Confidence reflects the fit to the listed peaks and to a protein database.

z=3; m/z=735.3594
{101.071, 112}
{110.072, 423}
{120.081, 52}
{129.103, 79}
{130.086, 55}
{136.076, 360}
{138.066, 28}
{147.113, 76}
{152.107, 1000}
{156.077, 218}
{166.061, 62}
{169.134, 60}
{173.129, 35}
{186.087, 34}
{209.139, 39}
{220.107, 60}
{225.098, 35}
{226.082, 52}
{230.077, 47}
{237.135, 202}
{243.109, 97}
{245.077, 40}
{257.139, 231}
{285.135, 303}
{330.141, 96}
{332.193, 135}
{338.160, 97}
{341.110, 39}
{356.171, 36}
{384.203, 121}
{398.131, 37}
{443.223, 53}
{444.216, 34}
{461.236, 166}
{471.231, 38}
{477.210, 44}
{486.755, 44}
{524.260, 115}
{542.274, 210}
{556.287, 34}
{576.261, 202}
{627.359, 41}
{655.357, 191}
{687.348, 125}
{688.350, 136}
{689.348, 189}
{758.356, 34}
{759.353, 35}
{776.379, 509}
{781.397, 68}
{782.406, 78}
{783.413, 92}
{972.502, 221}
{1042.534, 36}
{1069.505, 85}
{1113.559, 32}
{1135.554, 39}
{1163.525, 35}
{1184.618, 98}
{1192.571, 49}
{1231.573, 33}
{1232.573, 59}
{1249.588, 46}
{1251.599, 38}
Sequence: VHFSAIQNDGYK(+68.03)SLDEGQK
Estimated confidence: 0.90
Modified residues: crotonylation on K12; Share of listed intensity explained: 64%; Bonds covered: 15 of 18; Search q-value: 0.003; Source protein: Cold shock protein CspA (cspA, P0A9Y1); Protein positions: 32-50; Precursor neutral mass: 2203.056 Da; Specificity: one end was not made by the enzyme; Residues whose order the peaks leave open: V1-H2, N8-D9, G17-Q18
Peak assignments:
147.113	y1+ +K
332.193	y3+ +GQ
461.236	y4+ +E
576.261	y5+ +D
689.348	y6+ +L
776.379	y7+ +S
972.502	y8+ +K(+68.03)
486.755	y8++
1135.554	y9+ +Y
1192.571	y10+ +G
237.135	b2+ +VH
384.203	b3+ +F
471.231	b4+ +S
542.274	b5+ +A
655.357	b6+ +I
783.413	b7+ +Q
1069.505	b10+ +NDG
1232.573	b11+ +Y
758.356	b13++ +K(+68.03)S
129.103	y1-H2O+
130.086	y1-NH3+
443.223	y4-H2O+
444.216	y4-NH3+
759.353	y7-NH3+
524.260	b5-H2O+
209.139	a2+
627.359	a6+
186.087	int(GQ)
230.077	int(ND)
243.109	int(QN)
245.077	int(DE)
257.139	int(HF-CO)
285.135	int(HF)
101.071	imm Q
110.072	imm H
120.081	imm F
136.076	imm Y

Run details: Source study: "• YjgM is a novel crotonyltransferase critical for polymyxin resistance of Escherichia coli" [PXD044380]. The sample was prepared from Escherichia coli. Recorded for this sample: material: whole-cell protein; genotype: wild type; extract: crotonyl-lysine peptide enrichment. Digestion protease: trypsin. The instrument was Q Exactive, and the fragmentation method was HCD.